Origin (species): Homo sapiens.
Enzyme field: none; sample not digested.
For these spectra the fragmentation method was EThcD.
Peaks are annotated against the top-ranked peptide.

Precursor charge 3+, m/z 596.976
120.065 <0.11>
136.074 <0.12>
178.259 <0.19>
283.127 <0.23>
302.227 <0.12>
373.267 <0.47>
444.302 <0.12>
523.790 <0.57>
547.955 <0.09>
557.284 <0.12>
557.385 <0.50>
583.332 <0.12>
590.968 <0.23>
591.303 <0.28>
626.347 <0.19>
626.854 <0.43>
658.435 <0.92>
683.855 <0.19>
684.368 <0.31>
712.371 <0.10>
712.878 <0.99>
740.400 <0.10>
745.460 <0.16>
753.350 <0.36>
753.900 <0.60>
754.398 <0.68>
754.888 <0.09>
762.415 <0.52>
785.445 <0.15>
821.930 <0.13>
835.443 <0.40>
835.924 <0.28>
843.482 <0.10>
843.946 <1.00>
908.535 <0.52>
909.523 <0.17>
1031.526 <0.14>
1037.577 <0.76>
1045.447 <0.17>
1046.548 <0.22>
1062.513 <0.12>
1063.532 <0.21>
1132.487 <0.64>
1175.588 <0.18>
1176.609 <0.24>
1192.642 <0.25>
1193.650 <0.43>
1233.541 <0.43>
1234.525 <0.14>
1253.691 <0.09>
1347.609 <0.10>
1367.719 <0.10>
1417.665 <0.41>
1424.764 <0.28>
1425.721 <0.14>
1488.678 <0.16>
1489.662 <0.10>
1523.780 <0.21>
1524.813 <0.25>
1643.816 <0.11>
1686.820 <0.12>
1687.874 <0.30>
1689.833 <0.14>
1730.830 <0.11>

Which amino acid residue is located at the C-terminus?
The residue is threonine (T).

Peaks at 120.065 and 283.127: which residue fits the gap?
The gap amounts to 163.062; the matching residue is tyrosine (Y) at residue mass 163.063.

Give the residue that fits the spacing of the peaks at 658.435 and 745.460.
With a residue mass of 87.032, serine (S) matches the gap of 87.025.

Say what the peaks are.
120.07: y(1); 283.13: y(2); 753.35: z(7); 1045.45: z(9); 1132.49: z(10); 1233.54: z(11); 1417.67: z(13); 1488.68: z(14); 753.90: b(14)++; 835.44: b(15)++; 302.23: c(2); 373.27: c(3); 444.30: c(4); 557.39: c(5); 658.44: c(6); 745.46: c(7); 908.54: c(8); 1037.58: c(9); 583.33: c(10)++; 626.85: c(11)++; 1367.72: c(12); 684.37: c(12)++; 1424.76: c(13); 712.88: c(13)++; 762.42: c(14)++; 843.95: c(15)++; 590.97: precursor-H2O+++; 591.30: precursor-NH3+++; 136.07: imm Y; 754.40: b(14)++ 13C

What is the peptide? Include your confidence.
RKAAITSYEKSDGVYT
Confidence in the match: 99%

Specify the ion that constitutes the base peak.
What appears at m/z 843.946 is c(15)++, namely the first 15 residues (RKAAITSYEKSDGVY), charge 2+.